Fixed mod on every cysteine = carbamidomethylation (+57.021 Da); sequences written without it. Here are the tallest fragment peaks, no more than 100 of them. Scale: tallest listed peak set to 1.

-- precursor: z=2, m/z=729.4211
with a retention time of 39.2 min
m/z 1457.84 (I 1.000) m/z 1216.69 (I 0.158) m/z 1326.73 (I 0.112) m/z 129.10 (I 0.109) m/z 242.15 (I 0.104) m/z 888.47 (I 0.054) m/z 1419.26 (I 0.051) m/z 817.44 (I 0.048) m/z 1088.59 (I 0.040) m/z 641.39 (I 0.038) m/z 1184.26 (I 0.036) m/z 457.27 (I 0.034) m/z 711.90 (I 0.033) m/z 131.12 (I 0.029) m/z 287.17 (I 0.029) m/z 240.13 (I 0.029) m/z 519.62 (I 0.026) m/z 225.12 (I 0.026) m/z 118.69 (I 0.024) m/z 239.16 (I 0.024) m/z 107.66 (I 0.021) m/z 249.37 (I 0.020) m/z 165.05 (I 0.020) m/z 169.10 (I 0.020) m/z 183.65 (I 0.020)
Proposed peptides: {"LQKSLAAATGKQEL": "90%"}
PTMs: none | Molecular formula: C63H112N18O21 | Mass error: +1.9 ppm | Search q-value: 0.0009 | From protein: Somatostatin (Sst, P60041) | Organism: Mus musculus | Precursor neutral mass: 1456.828 Da | Order taken from the database: L1-Q2, A7-E13
Marked peaks: y8 (817.44), y9 (888.47), y11 (1088.59), y12 (1216.69), b2 (242.15), b4 (457.27), b6 (641.39), b13 (1326.73), b2-NH3 (225.12), int(TGK) (287.17)

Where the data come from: This sample is of Mus musculus origin. Prep note: protease digestion skipped. Instrument used: Q Exactive.